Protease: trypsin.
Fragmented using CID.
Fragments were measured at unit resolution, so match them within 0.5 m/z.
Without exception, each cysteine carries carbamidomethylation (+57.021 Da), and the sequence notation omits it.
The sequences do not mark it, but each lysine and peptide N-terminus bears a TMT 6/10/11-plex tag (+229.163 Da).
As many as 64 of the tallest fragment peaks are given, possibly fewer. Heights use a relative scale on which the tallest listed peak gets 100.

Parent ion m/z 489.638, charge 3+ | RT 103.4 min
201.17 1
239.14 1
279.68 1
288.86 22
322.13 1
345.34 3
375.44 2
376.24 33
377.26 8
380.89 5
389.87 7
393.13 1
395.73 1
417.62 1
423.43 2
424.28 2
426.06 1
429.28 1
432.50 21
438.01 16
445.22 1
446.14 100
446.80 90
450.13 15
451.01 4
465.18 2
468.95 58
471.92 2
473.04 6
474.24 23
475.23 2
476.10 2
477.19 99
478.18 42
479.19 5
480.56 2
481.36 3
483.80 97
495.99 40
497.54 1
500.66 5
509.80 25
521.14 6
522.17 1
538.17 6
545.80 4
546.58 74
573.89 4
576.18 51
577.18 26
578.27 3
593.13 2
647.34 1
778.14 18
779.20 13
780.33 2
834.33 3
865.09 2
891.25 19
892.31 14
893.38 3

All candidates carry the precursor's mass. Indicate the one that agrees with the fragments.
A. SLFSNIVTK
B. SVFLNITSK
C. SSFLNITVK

A, SLFSNIVTK. Totals of matched b and y ions: 10 for A, 2 for B and 7 for C.

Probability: 98%
Fragment ions: 446.14: b6++ or y6++ | 477.19: y2+ | 483.80: p-H2O+++ | 546.58: b8++ | 576.18: y3+ | 478.18: y2+ iso1 | 495.99: b7++ | 376.24: y1+ | 891.25: b6+ | 778.14: b5+ | 377.26: y1+ iso1 | 345.34: y4++